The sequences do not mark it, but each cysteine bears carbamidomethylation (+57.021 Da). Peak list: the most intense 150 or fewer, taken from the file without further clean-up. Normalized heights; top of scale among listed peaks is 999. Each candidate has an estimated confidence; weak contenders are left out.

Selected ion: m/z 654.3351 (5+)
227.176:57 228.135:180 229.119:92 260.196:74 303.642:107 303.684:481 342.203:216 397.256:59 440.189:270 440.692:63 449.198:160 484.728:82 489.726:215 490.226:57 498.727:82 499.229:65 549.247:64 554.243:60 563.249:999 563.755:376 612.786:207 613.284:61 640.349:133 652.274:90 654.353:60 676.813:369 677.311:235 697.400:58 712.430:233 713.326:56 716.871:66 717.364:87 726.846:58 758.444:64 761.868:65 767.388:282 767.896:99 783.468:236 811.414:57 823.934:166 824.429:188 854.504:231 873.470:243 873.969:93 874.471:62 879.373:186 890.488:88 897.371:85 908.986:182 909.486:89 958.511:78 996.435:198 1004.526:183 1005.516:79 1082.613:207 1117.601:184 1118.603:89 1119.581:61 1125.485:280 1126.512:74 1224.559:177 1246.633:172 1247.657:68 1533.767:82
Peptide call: ARHDGDTGSVEVQVAVLTWEINHLNEHIK
Estimated confidence: 99%
Mods: none
Precursor error: -1.3 ppm
Explained intensity: 74%
Bond coverage: 18 of 28
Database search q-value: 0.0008
Neutral mass: 3266.639 Da
Peptide ends: one end was not made by the enzyme
Fragment ions: 563.249 -> b11++, 563.755 -> b11++ M+1, 676.813 -> b13++, 767.388 -> y12++, 1125.485 -> b11, 440.189 -> b9-H2O++, 873.470 -> y14++, 677.311 -> b13++ M+1, 489.726 -> b10-H2O++, 612.786 -> b12++, 996.435 -> b10, 824.429 -> y13++ M+1, 879.373 -> b9-H2O, 1117.601 -> y9, 1004.526 -> y8, 908.986 -> y15++, 228.135 -> VQ internal, 1224.559 -> b12, 1246.633 -> y10, 823.934 -> y13++, 449.198 -> b9++, 640.349 -> y5, 767.896 -> y12++ M+1, 873.969 -> y14++ M+1, 229.119 -> VE internal, 652.274 -> b6, 1118.603 -> y9 M+1, 909.486 -> y15++ M+1, 890.488 -> y7, 897.371 -> b9, 1533.767 -> y12, 498.727 -> b10++, 958.511 -> y16++, 260.196 -> y2, 716.871 -> y11++, 761.868 -> b15++, 499.229 -> b10++ M+1, 440.692 -> b9-H2O++ M+1, 874.471 -> y14++ M+2, 613.284 -> b12++ M+1, 554.243 -> b11-H2O++, 397.256 -> y3, 490.226 -> b10-H2O++ M+1, 811.414 -> b16++

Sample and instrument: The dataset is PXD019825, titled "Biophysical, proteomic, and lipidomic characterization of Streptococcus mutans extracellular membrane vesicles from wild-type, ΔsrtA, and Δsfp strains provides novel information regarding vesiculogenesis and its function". Sample: Streptococcus mutans serotype C. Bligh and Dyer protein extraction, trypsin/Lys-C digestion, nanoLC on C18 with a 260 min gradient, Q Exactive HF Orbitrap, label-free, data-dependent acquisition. Sample details: material: cytoplasmic membrane; medium: Terleckyj defined medium; genotype: wild type. The sample was digested using trypsin. Acquisition was done on Q Exactive HF.